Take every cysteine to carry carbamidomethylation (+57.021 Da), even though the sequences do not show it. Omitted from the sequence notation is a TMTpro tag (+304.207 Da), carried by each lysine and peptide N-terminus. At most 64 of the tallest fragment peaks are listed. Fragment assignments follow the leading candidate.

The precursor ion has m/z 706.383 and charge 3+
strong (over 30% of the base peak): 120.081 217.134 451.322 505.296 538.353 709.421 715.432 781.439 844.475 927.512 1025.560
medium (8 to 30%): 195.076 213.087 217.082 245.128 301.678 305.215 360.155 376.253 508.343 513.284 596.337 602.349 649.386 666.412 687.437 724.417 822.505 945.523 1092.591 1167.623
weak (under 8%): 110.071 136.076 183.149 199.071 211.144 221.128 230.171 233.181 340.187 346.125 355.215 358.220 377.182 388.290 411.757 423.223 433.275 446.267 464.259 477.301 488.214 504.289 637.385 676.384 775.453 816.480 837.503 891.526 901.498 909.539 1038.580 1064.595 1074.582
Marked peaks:
451.322 → y1
538.353 → y2
666.412 → y3
781.439 → y4
1025.560 → y6
513.284 → y6(2+)
376.253 → b1
505.296 → b2
602.349 → b3
715.432 → b4
844.475 → b5
945.523 → b6
1092.591 → b7
649.386 → y3-NH3
927.512 → b6-H2O
1074.582 → b7-H2O
477.301 → a2
687.437 → a4
816.480 → a5
1064.595 → a7
183.149 → internal PL-CO
211.144 → internal PL
217.134 → internal FP-CO
245.128 → internal FP
340.187 → internal EPL
360.155 → internal PFD
488.214 → internal PFDQ
120.081 → imm. F
305.215 → tag ion
Best candidate: AEPLETFPFDQSK (0.90)
Elemental formula: C85[13C]14H151N17[15N]4O29; Calculated mass: 2116.1338 Da; Cleavages seen: 11 of 12; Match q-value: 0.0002; Protein match: Sulfide:quinone oxidoreductase, mitochondrial (SQOR, Q9Y6N5); Position in protein: 397-409
Probable second peptide in the scan: QYIISEELISEGK (3+), giving y2 508.343, b2 596.337, y3 637.385, b3 709.421, y4 724.417, b4 822.505, y5 837.503, b5 909.539, b6 1038.580, b7 1167.623

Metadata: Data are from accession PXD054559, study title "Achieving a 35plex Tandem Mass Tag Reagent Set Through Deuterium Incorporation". The analysed material came from Homo sapiens. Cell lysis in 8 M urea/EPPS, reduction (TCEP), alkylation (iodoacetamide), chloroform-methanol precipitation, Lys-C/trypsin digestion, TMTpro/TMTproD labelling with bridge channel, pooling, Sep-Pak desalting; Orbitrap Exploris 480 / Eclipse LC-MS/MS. Recorded for this sample: material: cells. Proteolytic enzyme: trypsin. Acquired with HCD fragmentation.